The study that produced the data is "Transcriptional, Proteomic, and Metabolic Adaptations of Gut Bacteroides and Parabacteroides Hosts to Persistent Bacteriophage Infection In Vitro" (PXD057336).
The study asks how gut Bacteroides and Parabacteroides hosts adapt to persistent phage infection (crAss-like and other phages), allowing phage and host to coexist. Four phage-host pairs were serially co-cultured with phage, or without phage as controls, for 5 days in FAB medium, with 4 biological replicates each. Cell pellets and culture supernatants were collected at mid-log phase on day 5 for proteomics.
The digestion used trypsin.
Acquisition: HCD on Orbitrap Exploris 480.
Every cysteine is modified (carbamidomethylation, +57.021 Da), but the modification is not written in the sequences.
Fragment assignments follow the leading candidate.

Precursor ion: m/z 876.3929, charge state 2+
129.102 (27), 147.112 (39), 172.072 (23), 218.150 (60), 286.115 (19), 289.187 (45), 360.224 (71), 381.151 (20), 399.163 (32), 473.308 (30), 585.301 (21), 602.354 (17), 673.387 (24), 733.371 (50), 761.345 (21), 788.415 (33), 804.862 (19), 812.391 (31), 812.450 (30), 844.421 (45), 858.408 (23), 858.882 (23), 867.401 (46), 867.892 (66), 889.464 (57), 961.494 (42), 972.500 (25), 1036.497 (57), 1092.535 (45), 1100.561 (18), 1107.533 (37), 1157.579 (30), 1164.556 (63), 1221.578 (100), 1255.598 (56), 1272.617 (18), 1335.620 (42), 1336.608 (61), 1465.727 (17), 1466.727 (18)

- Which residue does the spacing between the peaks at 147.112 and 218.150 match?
  Gap of 71.038 observed, consistent with residue mass 71.037 for alanine (A).

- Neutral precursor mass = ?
  Take the m/z, subtract 1.00728, multiply what remains by 2, and you get 1750.771 Da.

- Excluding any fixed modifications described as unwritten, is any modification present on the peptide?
  The answer is yes: oxidation on M11.

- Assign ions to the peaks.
  147.112,y1 +K
218.150,y2 +A
289.187,y3 +A
360.224,y4 +A
473.308,y5 +I
602.354,y6 +E
673.387,y7 +A
788.415,y8 +D
889.464,y9 +T
1036.497,y10 +M[Oxidation]
1107.533,y11 +A
1164.556,y12 +G
1221.578,y13 +G
1335.620,y14 +N
129.102,y1-H2O
972.500,y10-CH4SO
1100.561,y12-CH4SO
1157.579,y13-CH4SO
399.163,b6-H2O
172.072,internal-NG

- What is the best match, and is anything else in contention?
  GSSGGANGGAM[Oxidation]TDAEIAAAK
Match confidence: very strong

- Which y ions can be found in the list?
  y1, y2, y3, y4, y5, y6, y7, y8, y9, y10, y11, y12, y13 and y14.

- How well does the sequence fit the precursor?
  -4.5 ppm, based on a calculated m/z of 876.3969.